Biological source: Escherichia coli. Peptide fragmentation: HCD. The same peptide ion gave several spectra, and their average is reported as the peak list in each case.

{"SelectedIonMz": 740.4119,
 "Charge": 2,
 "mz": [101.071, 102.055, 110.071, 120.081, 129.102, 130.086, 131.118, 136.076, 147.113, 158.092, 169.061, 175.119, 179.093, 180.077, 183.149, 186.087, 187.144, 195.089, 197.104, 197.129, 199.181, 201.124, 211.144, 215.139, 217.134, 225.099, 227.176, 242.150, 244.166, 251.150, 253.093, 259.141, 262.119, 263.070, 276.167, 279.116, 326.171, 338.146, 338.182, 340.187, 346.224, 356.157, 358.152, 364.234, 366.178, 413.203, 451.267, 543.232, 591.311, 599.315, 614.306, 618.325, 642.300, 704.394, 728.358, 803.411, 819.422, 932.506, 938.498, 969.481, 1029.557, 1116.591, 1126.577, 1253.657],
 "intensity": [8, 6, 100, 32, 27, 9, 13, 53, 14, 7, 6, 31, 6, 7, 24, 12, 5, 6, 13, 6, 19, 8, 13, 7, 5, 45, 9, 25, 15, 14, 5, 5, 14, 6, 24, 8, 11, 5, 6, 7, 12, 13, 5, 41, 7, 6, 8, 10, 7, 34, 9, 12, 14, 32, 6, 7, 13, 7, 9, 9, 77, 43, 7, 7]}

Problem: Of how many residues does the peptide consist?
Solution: The peptide is 13 residues long.

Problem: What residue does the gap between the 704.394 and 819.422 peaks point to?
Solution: Peak-to-peak difference 115.028; matches aspartate (D), residue mass 115.027.

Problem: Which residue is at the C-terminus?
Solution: R, arginine.

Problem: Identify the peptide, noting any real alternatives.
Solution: LLHSPIDLSVETR
Estimated confidence: 99%

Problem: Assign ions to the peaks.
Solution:
* 110.071 = immonium H
* 1029.557 = y9
* 225.099 = int. HS
* 1116.591 = y10
* 364.234 = b3
* 704.394 = y6
* 175.119 = y1
* 276.167 = y2
* 183.149 = int. PI-CO
* 199.181 = a2
* 251.150 = int. LH
* 211.144 = int. PI
* 197.104 = int. HS-CO
* 819.422 = y7
* 346.224 = b3-H2O
* 618.325 = y11-H2O++
* 326.171 = int. PID
* 227.176 = b2
* 201.124 = int. LS
* 451.267 = b4
* 591.311 = y5
* 932.506 = y8
* 158.092 = y1-NH3
* 1253.657 = y11
* 338.182 = int. LHS
* 413.203 = int. SPID
* 102.055 = immonium E
* 259.141 = y2-NH3

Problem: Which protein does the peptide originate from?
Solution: 5-methyltetrahydropteroyltriglutamate--homocysteine methyltransferase (metE, P25665), residues 325 to 337.

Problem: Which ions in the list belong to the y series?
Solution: y1, y2, y5, y6, y7, y8, y9, y10 and y11.

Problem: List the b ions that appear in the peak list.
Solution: b2, b3 and b4.

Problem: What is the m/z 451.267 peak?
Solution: Identity of m/z 451.267: b4 - the first 4 residues (LLHS), charge 1+.